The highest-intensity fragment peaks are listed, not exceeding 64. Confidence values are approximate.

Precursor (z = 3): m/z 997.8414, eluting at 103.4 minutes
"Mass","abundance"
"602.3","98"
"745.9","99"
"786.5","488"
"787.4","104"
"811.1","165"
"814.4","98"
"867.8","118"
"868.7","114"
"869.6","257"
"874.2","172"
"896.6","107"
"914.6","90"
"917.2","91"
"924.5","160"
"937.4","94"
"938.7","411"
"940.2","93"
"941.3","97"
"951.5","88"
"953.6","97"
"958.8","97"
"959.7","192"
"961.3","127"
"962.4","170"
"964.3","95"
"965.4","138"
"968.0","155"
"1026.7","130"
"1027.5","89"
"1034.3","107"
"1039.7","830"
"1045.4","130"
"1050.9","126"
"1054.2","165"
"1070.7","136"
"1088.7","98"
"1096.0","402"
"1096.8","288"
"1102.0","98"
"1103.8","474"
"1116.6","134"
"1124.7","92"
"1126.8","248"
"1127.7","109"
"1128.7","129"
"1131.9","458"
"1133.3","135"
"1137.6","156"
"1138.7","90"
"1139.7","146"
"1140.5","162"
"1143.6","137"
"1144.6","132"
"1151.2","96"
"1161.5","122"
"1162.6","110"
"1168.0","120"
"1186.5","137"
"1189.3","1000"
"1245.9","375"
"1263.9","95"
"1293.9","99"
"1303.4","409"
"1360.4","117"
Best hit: SSVLDIDALMAEYQELSLKVPGEAQER
Posterior probability: 90%
Modifications: none; Molecular formula: C129H211N33O46S; Mass error: +3.9 ppm; Intensity explained: 50%; Bond coverage: 10 of 26; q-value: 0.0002; Protein match: Uncharacterized protein KIAA1671 (KIAA1671, Q9BY89); Protein positions: 1196-1222; Species: Homo sapiens; Observed mass: 2990.502 Da; Residues the ladder does not order: S1-L4, D5-I6, M10-A11, Y13-S17, L18-K19, P21-R27
What each peak is: 786.5 (y7), 787.4 (y7 isotope), 874.2 (y15++), 896.6 (b9-H2O), 914.6 (b9), 938.7 (y16++), 1039.7 (y18++), 1054.2 (b19++), 1096.0 (y19++), 1103.8 (b20++), 1116.6 (b11), 1126.8 (y10), 1127.7 (y10 isotope), 1131.9 (y20++), 1189.3 (y21++), 1245.9 (y22++ or b12), 1303.4 (y23++)

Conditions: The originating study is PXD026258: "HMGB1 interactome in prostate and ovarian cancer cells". The biological source of the sample is Homo sapiens. Digestion protease: trypsin. Instrument: LTQ Orbitrap Velos (fragmentation by CID). The fragment scans are low resolution (about ±0.5 m/z).